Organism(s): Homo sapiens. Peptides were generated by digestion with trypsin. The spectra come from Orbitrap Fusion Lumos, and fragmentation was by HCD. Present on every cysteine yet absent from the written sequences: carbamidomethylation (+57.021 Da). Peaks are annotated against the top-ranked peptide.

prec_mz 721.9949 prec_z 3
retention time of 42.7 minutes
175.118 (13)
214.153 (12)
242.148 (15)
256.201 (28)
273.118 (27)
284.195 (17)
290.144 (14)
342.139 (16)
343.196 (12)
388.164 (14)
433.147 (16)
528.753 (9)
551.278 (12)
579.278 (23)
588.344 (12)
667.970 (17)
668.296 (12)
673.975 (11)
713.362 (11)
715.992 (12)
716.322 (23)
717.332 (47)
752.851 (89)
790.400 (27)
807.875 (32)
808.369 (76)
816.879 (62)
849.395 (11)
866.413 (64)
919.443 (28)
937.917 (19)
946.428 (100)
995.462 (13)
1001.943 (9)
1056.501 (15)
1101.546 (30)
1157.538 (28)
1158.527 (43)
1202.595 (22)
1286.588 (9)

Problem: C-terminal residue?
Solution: Arginine [R].

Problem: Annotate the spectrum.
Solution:
m/z 175.118: y1
m/z 273.118: b3
m/z 388.164: int QCV
m/z 433.147: b4
m/z 528.753: y9^2+
m/z 579.278: y10^2+
m/z 588.344: y5
m/z 673.975: y17^3+
m/z 715.992: prec-H2O^3+
m/z 716.322: prec-NH3^3+
m/z 717.332: y12^2+
m/z 752.851: y13^2+
m/z 790.400: y7
m/z 807.875: y14-H2O^2+
m/z 808.369: y14-NH3^2+
m/z 816.879: y14^2+
m/z 866.413: y15^2+
m/z 919.443: y8
m/z 937.917: y16-NH3^2+
m/z 946.428: y16^2+
m/z 1001.943: y17-NH3^2+
m/z 1056.501: y9
m/z 1157.538: y10
m/z 1286.588: y11

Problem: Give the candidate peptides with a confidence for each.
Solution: SGQCVQAFETHESDINSVR (almost certain, 99%)